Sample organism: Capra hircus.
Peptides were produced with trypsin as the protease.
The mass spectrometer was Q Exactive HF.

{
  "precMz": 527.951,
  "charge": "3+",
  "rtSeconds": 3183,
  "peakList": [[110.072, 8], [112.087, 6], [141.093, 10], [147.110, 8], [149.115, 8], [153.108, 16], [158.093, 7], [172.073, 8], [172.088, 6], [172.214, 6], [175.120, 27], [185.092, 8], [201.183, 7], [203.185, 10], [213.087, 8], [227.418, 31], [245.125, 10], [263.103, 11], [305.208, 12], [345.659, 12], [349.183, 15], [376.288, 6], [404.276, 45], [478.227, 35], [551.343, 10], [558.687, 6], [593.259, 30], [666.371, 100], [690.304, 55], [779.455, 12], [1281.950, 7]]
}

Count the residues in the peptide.
A total of 11 residues.

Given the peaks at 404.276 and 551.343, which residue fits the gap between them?
The difference is 147.067, which corresponds to phenylalanine (F), residue mass 147.068.

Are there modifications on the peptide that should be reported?
Yes, the peptide carries an iTRAQ 8-plex tag on the N-terminus.

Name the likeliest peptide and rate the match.
[+304.2054]-VFDILPDESSR
How sure: 99%

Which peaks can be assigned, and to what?
b3 666.371
y6 690.304
b1 404.276
y4 478.227
y5 593.259
y1 175.120
y3 349.183
y6++ 345.659
b4 779.455
internal-FD 263.103
b2 551.343
y2-NH3 245.125
internal-PD 213.087
internal-PD-CO 185.092
y1-NH3 158.093
imm R-NH3 112.087
a1 376.288

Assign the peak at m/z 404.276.
It is b1 at m/z 404.276: the first residue (V), charge 1+.